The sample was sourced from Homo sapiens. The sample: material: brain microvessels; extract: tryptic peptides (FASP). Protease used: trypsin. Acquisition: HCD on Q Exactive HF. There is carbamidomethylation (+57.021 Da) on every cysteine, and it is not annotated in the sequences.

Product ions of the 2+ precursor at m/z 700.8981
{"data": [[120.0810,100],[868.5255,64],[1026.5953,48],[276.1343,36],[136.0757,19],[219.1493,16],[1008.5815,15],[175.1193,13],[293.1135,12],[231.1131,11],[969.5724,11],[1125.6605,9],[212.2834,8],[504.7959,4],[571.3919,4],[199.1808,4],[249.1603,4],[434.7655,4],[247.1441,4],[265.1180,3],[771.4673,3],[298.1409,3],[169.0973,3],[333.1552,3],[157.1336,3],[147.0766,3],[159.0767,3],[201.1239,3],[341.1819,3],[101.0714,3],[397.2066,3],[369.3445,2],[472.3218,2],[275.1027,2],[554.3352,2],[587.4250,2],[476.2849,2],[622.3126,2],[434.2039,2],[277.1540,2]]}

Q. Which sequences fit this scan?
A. GAFVGTPAEVALIR, probability 0.99

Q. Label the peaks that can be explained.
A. 120.0810 [immonium F], 868.5255 [y8], 1026.5953 [y10], 276.1343 [b3], 219.1493 [internal FV-CO], 1008.5815 [y10-H2O], 175.1193 [y1], 969.5724 [y9], 1125.6605 [y11], 504.7959 [y10-H2O 2+], 571.3919 [y5], 434.7655 [y8 2+], 247.1441 [internal FV], 771.4673 [y7], 298.1409 [internal PAE], 169.0973 [internal PA], 159.0767 [internal GT], 101.0714 [a2], 397.2066 [internal PAEV], 472.3218 [y4], 476.2849 [y9-H2O 2+]

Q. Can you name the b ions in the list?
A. b3.

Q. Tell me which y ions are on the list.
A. y1, y4, y5, y7, y8, y9, y10 and y11.

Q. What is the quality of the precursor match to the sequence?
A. The calculated m/z comes out at 700.8985, for an error of -0.5 ppm.

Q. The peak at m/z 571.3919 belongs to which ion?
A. m/z: 571.3919 | Ion: y5 | Description: the last 5 residues (VALIR), charge 1+